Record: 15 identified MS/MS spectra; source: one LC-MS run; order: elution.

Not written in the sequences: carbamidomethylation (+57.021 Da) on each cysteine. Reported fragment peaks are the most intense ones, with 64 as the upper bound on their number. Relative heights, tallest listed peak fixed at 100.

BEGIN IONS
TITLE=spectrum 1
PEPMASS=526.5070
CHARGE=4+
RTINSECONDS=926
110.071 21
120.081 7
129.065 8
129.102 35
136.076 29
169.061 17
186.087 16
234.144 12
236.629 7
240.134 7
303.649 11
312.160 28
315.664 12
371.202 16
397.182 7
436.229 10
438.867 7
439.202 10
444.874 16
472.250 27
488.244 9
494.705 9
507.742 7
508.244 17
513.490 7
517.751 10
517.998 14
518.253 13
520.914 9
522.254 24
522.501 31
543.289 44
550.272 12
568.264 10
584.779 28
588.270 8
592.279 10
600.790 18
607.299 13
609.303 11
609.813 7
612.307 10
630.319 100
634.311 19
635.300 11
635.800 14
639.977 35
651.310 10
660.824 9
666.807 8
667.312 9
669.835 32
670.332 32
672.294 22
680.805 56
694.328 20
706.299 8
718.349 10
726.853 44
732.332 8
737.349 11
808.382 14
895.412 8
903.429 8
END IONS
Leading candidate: GQKSSYNGLHQCLSATHSK
Confidence: high, 99%
Interpreted peaks: 234.144 = y2 | 371.202 = y3 | 472.250 = y4 | 236.629 = y4^2 | 543.289 = y5 | 630.319 = y6 | 315.664 = y6^2 | 903.429 = y8 | 584.779 = y10^2 | 669.835 = y12^2 | 726.853 = y13^2 | 808.382 = y14^2 | 568.264 = y15^3 | 895.412 = y16^2 | 639.977 = y17^3 | 186.087 = b2 | 488.244 = b5 | 651.310 = b6 | 600.790 = b11^2 | 680.805 = b12^2 | 737.349 = b13^2 | 520.914 = b14^3 | 129.102 = y1-18 | 612.307 = y6-18 | 507.742 = y9-17^2 | 660.824 = y12-18^2 | 718.349 = y13-17^2 | 169.061 = b2-17 | 592.279 = b11-17^2 | 672.294 = b12-17^2 | 522.254 = parent-17^4 | 397.182 = internal SATH | 436.229 = internal GLHQ | 110.071 = imm H | 136.076 = imm Y | 522.501 = parent-17^4+i | 670.332 = y12^2+i

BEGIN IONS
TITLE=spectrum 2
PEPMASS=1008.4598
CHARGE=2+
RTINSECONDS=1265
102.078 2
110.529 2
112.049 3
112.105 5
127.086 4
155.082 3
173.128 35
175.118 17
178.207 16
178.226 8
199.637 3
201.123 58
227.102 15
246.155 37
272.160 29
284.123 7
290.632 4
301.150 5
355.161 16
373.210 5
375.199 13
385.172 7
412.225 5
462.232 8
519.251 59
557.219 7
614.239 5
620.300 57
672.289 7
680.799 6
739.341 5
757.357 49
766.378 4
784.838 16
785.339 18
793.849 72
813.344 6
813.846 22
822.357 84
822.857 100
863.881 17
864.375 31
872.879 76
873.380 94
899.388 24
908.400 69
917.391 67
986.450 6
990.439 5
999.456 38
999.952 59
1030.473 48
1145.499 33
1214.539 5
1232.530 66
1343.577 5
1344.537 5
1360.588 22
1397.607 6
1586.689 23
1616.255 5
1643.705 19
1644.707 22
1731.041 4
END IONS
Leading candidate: SLATGPEQSDICHTGSEAR
Confidence: high, 99%
Interpreted peaks: 175.118 = y1 | 246.155 = y2 | 375.199 = y3 | 462.232 = y4 | 519.251 = y5 | 620.300 = y6 | 757.357 = y7 | 917.391 = y8 | 1030.473 = y9 | 1145.499 = y10 | 1232.530 = y11 | 1360.588 = y12 | 680.799 = y12^2 | 1586.689 = y14 | 793.849 = y14^2 | 1643.705 = y15 | 822.357 = y15^2 | 872.879 = y16^2 | 908.400 = y17^2 | 201.123 = b2 | 272.160 = b3 | 373.210 = b4 | 986.450 = b10 | 739.341 = y7-18 | 899.388 = y8-18 | 1343.577 = y12-17 | 672.289 = y12-17^2 | 784.838 = y14-18^2 | 785.339 = y14-17^2 | 813.344 = y15-18^2 | 813.846 = y15-17^2 | 863.881 = y16-18^2 | 864.375 = y16-17^2 | 766.378 = b8-18 | 173.128 = a2 | 999.456 = parent-18^2 | 999.952 = parent-17^2 | 127.086 = internal GP-28 | 155.082 = internal GP | 227.102 = internal PE | 284.123 = internal GPE | 355.161 = internal PEQ | 385.172 = internal TGPE | 557.219 = internal PEQSD | 822.857 = y15^2+i | 873.380 = y16^2+i | 1644.707 = y15+i

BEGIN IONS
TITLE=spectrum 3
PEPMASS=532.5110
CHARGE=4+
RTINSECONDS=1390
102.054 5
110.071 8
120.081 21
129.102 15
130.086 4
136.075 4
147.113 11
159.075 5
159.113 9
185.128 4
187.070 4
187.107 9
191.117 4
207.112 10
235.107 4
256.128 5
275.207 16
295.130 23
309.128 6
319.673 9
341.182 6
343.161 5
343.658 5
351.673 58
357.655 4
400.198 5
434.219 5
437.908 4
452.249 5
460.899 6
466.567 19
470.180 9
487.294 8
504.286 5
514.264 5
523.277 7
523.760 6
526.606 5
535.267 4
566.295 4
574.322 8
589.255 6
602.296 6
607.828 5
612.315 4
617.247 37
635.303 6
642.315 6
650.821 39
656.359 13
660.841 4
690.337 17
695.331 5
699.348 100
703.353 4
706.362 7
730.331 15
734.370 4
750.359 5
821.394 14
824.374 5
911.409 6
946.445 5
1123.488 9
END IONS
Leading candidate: ANHM(ox)FIPPSAVNEESPDKK
Confidence: high, 99%
Interpreted peaks: 147.113 = y1 | 275.207 = y2 | 487.294 = y4 | 574.322 = y5 | 703.353 = y6 | 946.445 = y8 | 602.296 = y11^2 | 650.821 = y12^2 | 434.219 = y12^3 | 699.348 = y13^2 | 466.567 = y13^3 | 470.180 = b4 | 617.247 = b5 | 309.128 = b5^2 | 730.331 = b6 | 129.102 = y1-18 | 130.086 = y1-17 | 187.107 = y3-17^2 | 514.264 = y9-18^2 | 642.315 = y12-17^2 | 690.337 = y13-18^2 | 589.255 = a5 | 159.075 = internal SA | 256.128 = internal PSA | 341.182 = internal PDK | 343.161 = internal VNE | 452.249 = internal PPSAV | 566.295 = internal PPSAVN | 102.054 = imm E | 110.071 = imm H | 120.081 = imm F

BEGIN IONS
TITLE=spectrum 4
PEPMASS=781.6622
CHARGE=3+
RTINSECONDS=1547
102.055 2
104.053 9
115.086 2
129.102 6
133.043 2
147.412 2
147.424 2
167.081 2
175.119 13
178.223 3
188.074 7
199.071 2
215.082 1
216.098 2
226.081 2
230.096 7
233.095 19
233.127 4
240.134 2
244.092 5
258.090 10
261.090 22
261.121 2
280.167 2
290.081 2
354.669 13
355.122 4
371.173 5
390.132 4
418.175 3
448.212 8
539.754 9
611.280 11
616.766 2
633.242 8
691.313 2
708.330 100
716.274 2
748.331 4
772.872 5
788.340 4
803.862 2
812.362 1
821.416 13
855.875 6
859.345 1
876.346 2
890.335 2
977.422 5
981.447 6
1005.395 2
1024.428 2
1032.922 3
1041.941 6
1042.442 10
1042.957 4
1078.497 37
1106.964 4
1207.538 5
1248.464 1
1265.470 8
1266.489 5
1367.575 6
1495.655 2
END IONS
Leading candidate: MEENESQKCEPCLPYSADR
Confidence: high, 99%
Interpreted peaks: 175.119 = y1 | 448.212 = y4 | 611.280 = y5 | 708.330 = y6 | 354.669 = y6^2 | 821.416 = y7 | 981.447 = y8 | 1078.497 = y9 | 539.754 = y9^2 | 1207.538 = y10 | 1367.575 = y11 | 1495.655 = y12 | 748.331 = y12^2 | 812.362 = y13^2 | 855.875 = y14^2 | 977.422 = y16^2 | 1041.941 = y17^2 | 261.090 = b2 | 390.132 = b3 | 1265.470 = b10 | 216.098 = y4-17^2 | 691.313 = y6-17 | 803.862 = y13-17^2 | 1032.922 = y17-18^2 | 1248.464 = b10-17 | 233.095 = a2 | 226.081 = internal EN-18 | 230.096 = internal PC-28 | 233.127 = internal PY-28 | 244.092 = internal EN | 258.090 = internal PC | 261.121 = internal PY | 290.081 = internal CE | 371.173 = internal PCL | 418.175 = internal KCE | 102.055 = imm E | 104.053 = imm M | 133.043 = imm C(cam) | 1042.442 = y17^2+i | 1042.957 = y17^2+2i | 1266.489 = b10+i

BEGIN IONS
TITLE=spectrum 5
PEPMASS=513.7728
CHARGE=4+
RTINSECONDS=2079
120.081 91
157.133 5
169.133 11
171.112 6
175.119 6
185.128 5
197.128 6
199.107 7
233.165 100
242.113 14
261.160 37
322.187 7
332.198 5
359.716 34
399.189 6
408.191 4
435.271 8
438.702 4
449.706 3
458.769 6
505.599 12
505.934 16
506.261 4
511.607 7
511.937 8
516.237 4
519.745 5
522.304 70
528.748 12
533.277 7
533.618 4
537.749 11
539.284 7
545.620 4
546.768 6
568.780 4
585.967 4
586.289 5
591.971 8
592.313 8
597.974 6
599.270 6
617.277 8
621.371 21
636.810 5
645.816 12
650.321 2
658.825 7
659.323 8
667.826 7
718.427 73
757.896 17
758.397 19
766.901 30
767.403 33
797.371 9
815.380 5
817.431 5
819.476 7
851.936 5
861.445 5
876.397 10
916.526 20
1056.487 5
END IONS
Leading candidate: FLASTPGHSHTPTPVSLFR
Confidence: high, 99%
Interpreted peaks: 175.119 = y1 | 322.187 = y2 | 435.271 = y3 | 522.304 = y4 | 621.371 = y5 | 718.427 = y6 | 359.716 = y6^2 | 819.476 = y7 | 916.526 = y8 | 458.769 = y8^2 | 766.901 = y14^2 | 511.607 = y14^3 | 817.431 = y15^2 | 597.974 = y17^3 | 261.160 = b2 | 332.198 = b3 | 568.780 = b11^2 | 667.826 = b13^2 | 757.896 = y14-18^2 | 758.397 = y14-17^2 | 851.936 = y16-18^2 | 658.825 = b13-18^2 | 233.165 = a2 | 157.133 = internal LA-28 | 169.133 = internal PV-28 | 171.112 = internal TP-28 | 185.128 = internal LA | 197.128 = internal PV | 199.107 = internal TP | 516.237 = internal PGHSH | 617.277 = internal PGHSHT | 120.081 = imm F | 511.937 = y14^3+i | 659.323 = b13-18^2+i | 767.403 = y14^2+i

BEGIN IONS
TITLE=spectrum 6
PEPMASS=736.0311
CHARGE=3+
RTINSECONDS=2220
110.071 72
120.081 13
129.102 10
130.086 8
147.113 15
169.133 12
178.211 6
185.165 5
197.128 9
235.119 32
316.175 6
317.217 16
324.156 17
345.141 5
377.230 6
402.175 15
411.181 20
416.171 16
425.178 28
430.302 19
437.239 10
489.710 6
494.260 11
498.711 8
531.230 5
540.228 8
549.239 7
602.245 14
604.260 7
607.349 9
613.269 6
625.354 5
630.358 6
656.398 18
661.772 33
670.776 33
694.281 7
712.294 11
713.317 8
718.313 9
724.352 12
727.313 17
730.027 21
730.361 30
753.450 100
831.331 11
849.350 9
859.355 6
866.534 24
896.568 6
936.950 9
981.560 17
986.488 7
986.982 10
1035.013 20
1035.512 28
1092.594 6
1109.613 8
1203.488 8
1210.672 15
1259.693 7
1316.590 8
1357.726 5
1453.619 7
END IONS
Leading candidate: HPVMCSHFTQDLPPELGIK
Confidence: high, 99%
Interpreted peaks: 147.113 = y1 | 317.217 = y3 | 430.302 = y4 | 656.398 = y6 | 753.450 = y7 | 377.230 = y7^2 | 866.534 = y8 | 981.560 = y9 | 1109.613 = y10 | 1210.672 = y11 | 1357.726 = y12 | 936.950 = y16^2 | 986.488 = y17^2 | 1035.013 = y18^2 | 235.119 = b2 | 712.294 = b6 | 849.350 = b7 | 425.178 = b7^2 | 498.711 = b8^2 | 549.239 = b9^2 | 613.269 = b10^2 | 670.776 = b11^2 | 1453.619 = b12 | 727.313 = b12^2 | 129.102 = y1-18 | 130.086 = y1-17 | 1092.594 = y10-17 | 316.175 = b3-18 | 694.281 = b6-18 | 831.331 = b7-18 | 416.171 = b7-18^2 | 489.710 = b8-18^2 | 540.228 = b9-18^2 | 604.260 = b10-18^2 | 661.772 = b11-18^2 | 718.313 = b12-18^2 | 730.027 = parent-18^3 | 730.361 = parent-17^3 | 169.133 = internal PV-28 | 197.128 = internal PV | 324.156 = internal PPE | 345.141 = internal TQD | 437.239 = internal LPPE | 494.260 = internal PPELG | 607.349 = internal PPELGI | 110.071 = imm H | 120.081 = imm F | 986.982 = y17^2+i | 1035.512 = y18^2+i

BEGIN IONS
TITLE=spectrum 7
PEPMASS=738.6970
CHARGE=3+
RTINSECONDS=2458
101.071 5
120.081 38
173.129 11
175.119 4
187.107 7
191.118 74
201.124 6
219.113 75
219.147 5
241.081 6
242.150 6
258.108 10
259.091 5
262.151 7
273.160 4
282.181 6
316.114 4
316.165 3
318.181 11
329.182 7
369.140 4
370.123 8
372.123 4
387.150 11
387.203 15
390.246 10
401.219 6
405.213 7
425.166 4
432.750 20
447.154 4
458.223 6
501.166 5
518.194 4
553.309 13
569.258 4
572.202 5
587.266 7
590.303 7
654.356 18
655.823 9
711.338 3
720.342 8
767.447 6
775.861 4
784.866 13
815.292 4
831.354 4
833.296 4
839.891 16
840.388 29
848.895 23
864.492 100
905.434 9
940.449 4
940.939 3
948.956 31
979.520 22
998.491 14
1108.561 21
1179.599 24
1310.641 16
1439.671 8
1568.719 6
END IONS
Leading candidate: AFVSIQEEMAEDPLTYKSR
Confidence: high, 99%
Interpreted peaks: 175.119 = y1 | 262.151 = y2 | 390.246 = y3 | 553.309 = y4 | 654.356 = y5 | 767.447 = y6 | 864.492 = y7 | 432.750 = y7^2 | 979.520 = y8 | 1108.561 = y9 | 1179.599 = y10 | 590.303 = y10^2 | 1310.641 = y11 | 655.823 = y11^2 | 1439.671 = y12 | 720.342 = y12^2 | 1568.719 = y13 | 784.866 = y13^2 | 848.895 = y14^2 | 905.434 = y15^2 | 948.956 = y16^2 | 998.491 = y17^2 | 219.113 = b2 | 318.181 = b3 | 405.213 = b4 | 711.338 = y12-18^2 | 775.861 = y13-18^2 | 839.891 = y14-18^2 | 840.388 = y14-17^2 | 387.203 = b4-18 | 191.118 = a2 | 173.129 = internal SI-28 | 187.107 = internal VS | 201.124 = internal SI | 241.081 = internal EE-18 | 242.150 = internal IQ | 258.108 = internal QE | 259.091 = internal EE | 316.114 = internal AED | 329.182 = internal SIQ | 369.140 = internal QEE-18 | 387.150 = internal QEE | 447.154 = internal MAED | 458.223 = internal SIQE | 518.194 = internal QEEM | 101.071 = imm Q | 120.081 = imm F

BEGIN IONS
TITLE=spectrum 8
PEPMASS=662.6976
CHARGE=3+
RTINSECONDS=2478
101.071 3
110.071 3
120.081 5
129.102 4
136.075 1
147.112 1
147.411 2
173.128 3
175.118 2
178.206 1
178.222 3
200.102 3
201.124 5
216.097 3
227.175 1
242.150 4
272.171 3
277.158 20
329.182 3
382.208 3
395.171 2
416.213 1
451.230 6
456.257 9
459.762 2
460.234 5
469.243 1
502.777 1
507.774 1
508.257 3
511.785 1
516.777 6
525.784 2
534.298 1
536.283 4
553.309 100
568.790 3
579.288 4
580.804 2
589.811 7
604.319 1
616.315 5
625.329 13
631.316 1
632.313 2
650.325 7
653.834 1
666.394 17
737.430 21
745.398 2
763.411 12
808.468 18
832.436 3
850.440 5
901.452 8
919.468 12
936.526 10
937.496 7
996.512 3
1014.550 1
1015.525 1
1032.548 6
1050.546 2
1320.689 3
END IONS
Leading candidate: EQHLAALSSLQAALPPSPR
Confidence: high, 99%
Interpreted peaks: 175.118 = y1 | 272.171 = y2 | 456.257 = y4 | 553.309 = y5 | 277.158 = y5^2 | 666.394 = y6 | 737.430 = y7 | 808.468 = y8 | 936.526 = y9 | 395.171 = b3 | 579.288 = b5 | 650.325 = b6 | 763.411 = b7 | 382.208 = b7^2 | 850.440 = b8 | 469.243 = b9^2 | 525.784 = b10^2 | 589.811 = b11^2 | 625.329 = b12^2 | 1320.689 = b13 | 536.283 = y5-17 | 459.762 = y9-18^2 | 632.313 = b6-18 | 745.398 = b7-18 | 832.436 = b8-18 | 919.468 = b9-18 | 460.234 = b9-18^2 | 1032.548 = b10-18 | 516.777 = b10-18^2 | 580.804 = b11-18^2 | 173.128 = internal LS-28 | 200.102 = internal QA | 201.124 = internal LS | 242.150 = internal LQ | 329.182 = internal SLQ | 416.213 = internal SSLQ | 101.071 = imm Q | 110.071 = imm H

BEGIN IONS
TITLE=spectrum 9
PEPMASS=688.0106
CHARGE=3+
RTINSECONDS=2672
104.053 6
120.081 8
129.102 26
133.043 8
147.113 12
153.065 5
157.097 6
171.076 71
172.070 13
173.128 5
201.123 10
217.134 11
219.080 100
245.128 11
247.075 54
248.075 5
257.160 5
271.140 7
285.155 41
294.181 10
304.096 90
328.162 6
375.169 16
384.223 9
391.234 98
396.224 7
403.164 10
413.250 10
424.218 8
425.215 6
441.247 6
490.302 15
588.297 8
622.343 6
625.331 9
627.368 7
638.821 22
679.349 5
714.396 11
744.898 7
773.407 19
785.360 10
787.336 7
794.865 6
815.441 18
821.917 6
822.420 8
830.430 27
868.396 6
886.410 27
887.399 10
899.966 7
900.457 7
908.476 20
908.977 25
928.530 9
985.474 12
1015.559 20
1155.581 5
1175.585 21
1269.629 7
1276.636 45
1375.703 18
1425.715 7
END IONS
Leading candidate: DMGVNGLVTCSLTSHVPFK
Confidence: high, 99%
Interpreted peaks: 147.113 = y1 | 294.181 = y2 | 391.234 = y3 | 490.302 = y4 | 714.396 = y6 | 815.441 = y7 | 928.530 = y8 | 1015.559 = y9 | 1175.585 = y10 | 588.297 = y10^2 | 1276.636 = y11 | 638.821 = y11^2 | 1375.703 = y12 | 744.898 = y13^2 | 773.407 = y14^2 | 830.430 = y15^2 | 908.476 = y17^2 | 247.075 = b2 | 304.096 = b3 | 403.164 = b4 | 129.102 = y1-18 | 679.349 = y12-18^2 | 821.917 = y15-17^2 | 899.966 = y17-17^2 | 219.080 = a2 | 375.169 = a4 | 157.097 = internal GV | 172.070 = internal NG | 173.128 = internal VT-28 | 201.123 = internal VT | 217.134 = internal PF-28 | 245.128 = internal PF | 248.075 = internal CS | 271.140 = internal GVN | 285.155 = internal NGL | 328.162 = internal GVNG | 384.223 = internal VNGL | 425.215 = internal TSHV | 104.053 = imm M | 120.081 = imm F | 133.043 = imm C(cam) | 822.420 = y15-17^2+i | 900.457 = y17-17^2+i | 908.977 = y17^2+i

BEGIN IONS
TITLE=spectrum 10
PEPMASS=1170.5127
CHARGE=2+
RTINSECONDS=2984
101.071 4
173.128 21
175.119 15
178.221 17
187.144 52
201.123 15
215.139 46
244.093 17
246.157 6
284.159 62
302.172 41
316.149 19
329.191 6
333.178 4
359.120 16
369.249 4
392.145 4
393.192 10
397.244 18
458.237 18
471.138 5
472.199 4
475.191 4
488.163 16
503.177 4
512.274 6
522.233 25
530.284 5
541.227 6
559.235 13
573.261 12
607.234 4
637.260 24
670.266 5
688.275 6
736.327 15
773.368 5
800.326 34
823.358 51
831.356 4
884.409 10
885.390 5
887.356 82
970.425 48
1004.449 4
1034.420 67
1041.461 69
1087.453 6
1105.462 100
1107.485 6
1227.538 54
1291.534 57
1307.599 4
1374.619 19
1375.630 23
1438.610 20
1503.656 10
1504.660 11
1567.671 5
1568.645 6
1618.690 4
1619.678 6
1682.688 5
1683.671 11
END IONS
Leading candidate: TLSIDQDEFWAFSYDEM(ox)AR
Confidence: high, 99%
Interpreted peaks: 175.119 = y1 | 246.157 = y2 | 393.192 = y3 | 522.233 = y4 | 637.260 = y5 | 800.326 = y6 | 887.356 = y7 | 1034.420 = y8 | 1105.462 = y9 | 1291.534 = y10 | 1438.610 = y11 | 1682.688 = y13 | 215.139 = b2 | 302.172 = b3 | 530.284 = b5 | 773.368 = b7 | 329.191 = y3-64 | 458.237 = y4-64 | 573.261 = y5-64 | 736.327 = y6-64 | 823.358 = y7-64 | 970.425 = y8-64 | 1041.461 = y9-64 | 1087.453 = y9-18 | 1227.538 = y10-64 | 1374.619 = y11-64 | 1503.656 = y12-64 | 1618.690 = y13-64 | 284.159 = b3-18 | 397.244 = b4-18 | 512.274 = b5-18 | 884.409 = b8-18 | 885.390 = b8-17 | 187.144 = a2 | 173.128 = internal LS-28 | 201.123 = internal LS | 244.093 = internal DQ | 316.149 = internal SID | 359.120 = internal DQD | 392.145 = internal DEF | 472.199 = internal IDQD | 488.163 = internal DQDE | 101.071 = imm Q | 1375.630 = y11-64+i | 1504.660 = y12-64+i | 1619.678 = y13-64+i

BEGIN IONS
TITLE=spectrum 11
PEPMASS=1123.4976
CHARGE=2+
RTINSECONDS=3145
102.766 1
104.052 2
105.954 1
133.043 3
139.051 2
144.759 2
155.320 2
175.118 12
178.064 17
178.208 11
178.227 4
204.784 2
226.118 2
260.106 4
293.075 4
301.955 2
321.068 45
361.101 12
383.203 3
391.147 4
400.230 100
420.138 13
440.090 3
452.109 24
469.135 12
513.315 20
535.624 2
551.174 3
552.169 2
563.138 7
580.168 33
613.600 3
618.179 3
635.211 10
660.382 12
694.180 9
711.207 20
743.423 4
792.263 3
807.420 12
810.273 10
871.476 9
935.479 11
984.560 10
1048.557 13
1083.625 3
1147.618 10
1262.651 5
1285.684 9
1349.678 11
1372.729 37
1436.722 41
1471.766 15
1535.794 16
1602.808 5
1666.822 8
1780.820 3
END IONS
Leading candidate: CCMQMVSSDVLQM(ox)FLPQR
Confidence: high, 99%
Interpreted peaks: 175.118 = y1 | 400.230 = y3 | 513.315 = y4 | 660.382 = y5 | 807.420 = y6 | 935.479 = y7 | 1048.557 = y8 | 1147.618 = y9 | 1262.651 = y10 | 1349.678 = y11 | 1436.722 = y12 | 1535.794 = y13 | 1666.822 = y14 | 321.068 = b2 | 452.109 = b3 | 580.168 = b4 | 711.207 = b5 | 810.273 = b6 | 383.203 = y3-17 | 743.423 = y6-64 | 871.476 = y7-64 | 984.560 = y8-64 | 1083.625 = y9-64 | 1285.684 = y11-64 | 1372.729 = y12-64 | 1602.808 = y14-64 | 563.138 = b4-17 | 694.180 = b5-17 | 792.263 = b6-18 | 133.043 = a1 | 293.075 = a2 | 552.169 = a4 | 226.118 = internal PQ | 260.106 = internal MQ | 391.147 = internal MQM | 420.138 = internal CMQ | 551.174 = internal CMQM | 104.052 = imm M

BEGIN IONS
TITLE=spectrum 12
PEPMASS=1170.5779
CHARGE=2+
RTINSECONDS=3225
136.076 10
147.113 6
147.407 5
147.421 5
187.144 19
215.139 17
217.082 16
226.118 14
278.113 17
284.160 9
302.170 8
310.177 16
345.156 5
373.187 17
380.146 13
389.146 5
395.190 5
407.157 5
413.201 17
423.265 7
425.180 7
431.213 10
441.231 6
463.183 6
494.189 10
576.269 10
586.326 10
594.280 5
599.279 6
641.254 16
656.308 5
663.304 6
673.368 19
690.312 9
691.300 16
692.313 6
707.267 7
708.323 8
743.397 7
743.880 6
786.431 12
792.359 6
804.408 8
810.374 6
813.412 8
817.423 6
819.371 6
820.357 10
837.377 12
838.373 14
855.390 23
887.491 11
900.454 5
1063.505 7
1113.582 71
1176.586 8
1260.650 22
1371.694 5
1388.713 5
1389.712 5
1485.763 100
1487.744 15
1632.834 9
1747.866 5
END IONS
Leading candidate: TLSEYNFPQFPETLSYLYK
Confidence: high, 99%
Interpreted peaks: 147.113 = y1 | 310.177 = y2 | 423.265 = y3 | 586.326 = y4 | 673.368 = y5 | 786.431 = y6 | 887.491 = y7 | 1113.582 = y9 | 1260.650 = y10 | 1388.713 = y11 | 1485.763 = y12 | 743.397 = y12^2 | 1632.834 = y13 | 1063.505 = y17^2 | 215.139 = b2 | 302.170 = b3 | 431.213 = b4 | 594.280 = b5 | 708.323 = b6 | 855.390 = b7 | 1371.694 = y11-17 | 284.160 = b3-18 | 413.201 = b4-18 | 576.269 = b5-18 | 690.312 = b6-18 | 691.300 = b6-17 | 837.377 = b7-18 | 838.373 = b7-17 | 187.144 = a2 | 217.082 = internal SE | 226.118 = internal PQ | 278.113 = internal YN | 373.187 = internal FPQ | 380.146 = internal SEY | 389.146 = internal EYN-18 | 407.157 = internal EYN | 425.180 = internal YNF | 441.231 = internal PETL | 494.189 = internal SEYN | 599.279 = internal PQFPE | 136.076 = imm Y | 692.313 = b6-17+i | 1389.712 = y11+i

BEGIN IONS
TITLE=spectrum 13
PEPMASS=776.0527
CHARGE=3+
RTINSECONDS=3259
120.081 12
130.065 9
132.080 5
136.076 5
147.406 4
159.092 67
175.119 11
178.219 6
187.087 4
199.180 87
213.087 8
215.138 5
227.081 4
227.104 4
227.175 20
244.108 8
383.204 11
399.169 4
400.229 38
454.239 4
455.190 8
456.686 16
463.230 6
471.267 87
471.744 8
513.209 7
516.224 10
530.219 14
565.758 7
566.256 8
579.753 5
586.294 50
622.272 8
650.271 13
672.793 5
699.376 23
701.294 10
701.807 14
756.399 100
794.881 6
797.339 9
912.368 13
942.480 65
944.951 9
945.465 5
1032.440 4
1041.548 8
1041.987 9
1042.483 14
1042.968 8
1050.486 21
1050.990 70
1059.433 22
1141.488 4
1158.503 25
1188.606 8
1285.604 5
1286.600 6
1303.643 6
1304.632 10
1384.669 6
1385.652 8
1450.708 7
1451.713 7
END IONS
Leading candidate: LLPDWNHFDFVWGLDAPQR
Confidence: high, 99%
Interpreted peaks: 175.119 = y1 | 400.229 = y3 | 471.267 = y4 | 586.294 = y5 | 699.376 = y6 | 756.399 = y7 | 942.480 = y8 | 471.744 = y8^2 | 1041.548 = y9 | 1188.606 = y10 | 1303.643 = y11 | 1450.708 = y12 | 1050.486 = y17^2 | 227.175 = b2 | 1285.604 = b10 | 1384.669 = b11 | 383.204 = y3-17 | 454.239 = y4-17 | 463.230 = y8-17^2 | 199.180 = a2 | 213.087 = internal PD | 244.108 = internal WG | 399.169 = internal PDW | 513.209 = internal PDWN | 650.271 = internal PDWNH | 797.339 = internal PDWNHF | 120.081 = imm F | 159.092 = imm W | 1286.600 = b10+i | 1385.652 = b11+i | 1451.713 = y12+i

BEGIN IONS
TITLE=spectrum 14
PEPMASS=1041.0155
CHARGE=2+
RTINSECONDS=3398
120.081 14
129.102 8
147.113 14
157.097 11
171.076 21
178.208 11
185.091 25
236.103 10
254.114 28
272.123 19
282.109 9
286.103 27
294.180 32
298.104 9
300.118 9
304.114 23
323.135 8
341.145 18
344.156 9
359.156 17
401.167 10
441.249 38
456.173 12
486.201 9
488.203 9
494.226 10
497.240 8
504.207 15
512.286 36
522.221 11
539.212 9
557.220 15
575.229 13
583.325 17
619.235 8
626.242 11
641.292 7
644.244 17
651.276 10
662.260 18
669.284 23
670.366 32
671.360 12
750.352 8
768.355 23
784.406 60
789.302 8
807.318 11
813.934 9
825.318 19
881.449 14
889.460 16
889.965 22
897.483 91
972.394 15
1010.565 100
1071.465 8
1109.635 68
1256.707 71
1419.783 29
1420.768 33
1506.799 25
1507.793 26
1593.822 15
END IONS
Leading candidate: STDPSSSYFVILNSAAFFK
Confidence: high, 99%
Interpreted peaks: 147.113 = y1 | 294.180 = y2 | 441.249 = y3 | 512.286 = y4 | 583.325 = y5 | 784.406 = y7 | 897.483 = y8 | 1010.565 = y9 | 1109.635 = y10 | 1256.707 = y11 | 1419.783 = y12 | 1506.799 = y13 | 1593.822 = y14 | 889.460 = y16^2 | 304.114 = b3 | 401.167 = b4 | 488.203 = b5 | 575.229 = b6 | 662.260 = b7 | 825.318 = b8 | 972.394 = b9 | 1071.465 = b10 | 129.102 = y1-18 | 171.076 = b2-18 | 286.103 = b3-18 | 557.220 = b6-18 | 644.244 = b7-18 | 807.318 = b8-18 | 157.097 = internal PS-28 | 185.091 = internal PS | 254.114 = internal PSS-18 | 272.123 = internal PSS | 282.109 = internal DPS-18 | 300.118 = internal DPS | 344.156 = internal NSAA | 359.156 = internal PSSS | 497.240 = internal SYFV | 522.221 = internal PSSSY | 669.284 = internal PSSSYF | 120.081 = imm F | 889.965 = y16^2+i | 1420.768 = y12+i | 1507.793 = y13+i

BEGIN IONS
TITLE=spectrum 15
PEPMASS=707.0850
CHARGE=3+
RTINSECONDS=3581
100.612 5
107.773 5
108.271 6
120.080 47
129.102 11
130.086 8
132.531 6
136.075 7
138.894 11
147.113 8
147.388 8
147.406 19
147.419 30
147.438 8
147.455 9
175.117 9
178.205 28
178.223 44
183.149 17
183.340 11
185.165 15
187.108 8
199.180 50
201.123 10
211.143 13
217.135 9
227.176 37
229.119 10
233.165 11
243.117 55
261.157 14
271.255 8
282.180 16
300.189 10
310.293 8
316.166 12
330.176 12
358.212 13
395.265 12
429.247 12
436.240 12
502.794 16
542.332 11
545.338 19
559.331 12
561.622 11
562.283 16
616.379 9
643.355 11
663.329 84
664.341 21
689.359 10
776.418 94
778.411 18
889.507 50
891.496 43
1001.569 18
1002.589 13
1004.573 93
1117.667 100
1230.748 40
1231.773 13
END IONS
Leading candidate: LEGVEHLLLLLLLTDVNSK
Confidence: high, 99%
Interpreted peaks: 147.113 = y1 | 562.283 = y5 | 663.329 = y6 | 776.418 = y7 | 889.507 = y8 | 1002.589 = y9 | 778.411 = b7 | 891.496 = b8 | 1004.573 = b9 | 502.794 = b9^2 | 1117.667 = b10 | 559.331 = b10^2 | 1230.748 = b11 | 129.102 = y1-18 | 130.086 = y1-17 | 330.176 = y3-18 | 429.247 = y4-18 | 199.180 = internal LL-28 | 201.123 = internal VE-28 | 227.176 = internal LL | 229.119 = internal VE | 664.341 = y6+i

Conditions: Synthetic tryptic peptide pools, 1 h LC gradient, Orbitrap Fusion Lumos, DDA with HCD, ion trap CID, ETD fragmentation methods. MS/MS fragmentation: HCD. Source: synthetic peptides.